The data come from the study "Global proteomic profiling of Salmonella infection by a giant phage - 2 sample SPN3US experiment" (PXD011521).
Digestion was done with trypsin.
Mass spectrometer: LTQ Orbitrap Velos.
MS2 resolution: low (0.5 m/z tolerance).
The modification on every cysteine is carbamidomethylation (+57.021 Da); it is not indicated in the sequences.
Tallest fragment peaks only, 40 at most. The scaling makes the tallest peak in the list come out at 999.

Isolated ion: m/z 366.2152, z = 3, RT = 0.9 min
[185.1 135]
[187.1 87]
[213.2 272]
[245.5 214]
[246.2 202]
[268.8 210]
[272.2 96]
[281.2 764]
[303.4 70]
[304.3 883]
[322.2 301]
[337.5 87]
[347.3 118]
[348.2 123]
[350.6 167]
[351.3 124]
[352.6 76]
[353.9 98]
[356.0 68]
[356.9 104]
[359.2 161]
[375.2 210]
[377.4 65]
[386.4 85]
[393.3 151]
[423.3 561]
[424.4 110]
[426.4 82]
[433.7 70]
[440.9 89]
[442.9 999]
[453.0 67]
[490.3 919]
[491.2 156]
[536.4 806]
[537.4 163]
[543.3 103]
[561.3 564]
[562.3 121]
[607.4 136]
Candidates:
1. LVPIIADEAR [confident, 99%]
Intensity explained: 75%; Cleavages seen: 6 of 9; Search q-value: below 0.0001; Precursor neutral mass: 1095.624 Da
Assignments:
[185.1 135] = a2
[187.1 87] = n/a
[213.2 272] = b2
[245.5 214] = n/a
[246.2 202] = y2
[268.8 210] = b5 2+
[272.2 96] = n/a
[281.2 764] = y5 2+
[303.4 70] = n/a
[304.3 883] = b6 2+
[322.2 301] = n/a
[337.5 87] = n/a
[347.3 118] = n/a
[348.2 123] = n/a
[350.6 167] = n/a
[351.3 124] = n/a
[352.6 76] = n/a
[353.9 98] = n/a
[356.0 68] = n/a
[356.9 104] = n/a
[359.2 161] = n/a
[375.2 210] = y3
[377.4 65] = n/a
[386.4 85] = n/a
[393.3 151] = n/a
[423.3 561] = b4
[424.4 110] = b4 M+1
[426.4 82] = b8 2+
[433.7 70] = y8-H2O 2+
[440.9 89] = n/a
[442.9 999] = y8 2+
[453.0 67] = n/a
[490.3 919] = y4
[491.2 156] = y4 M+1
[536.4 806] = b5
[537.4 163] = b5 M+1
[543.3 103] = n/a
[561.3 564] = y5
[562.3 121] = y5 M+1
[607.4 136] = b6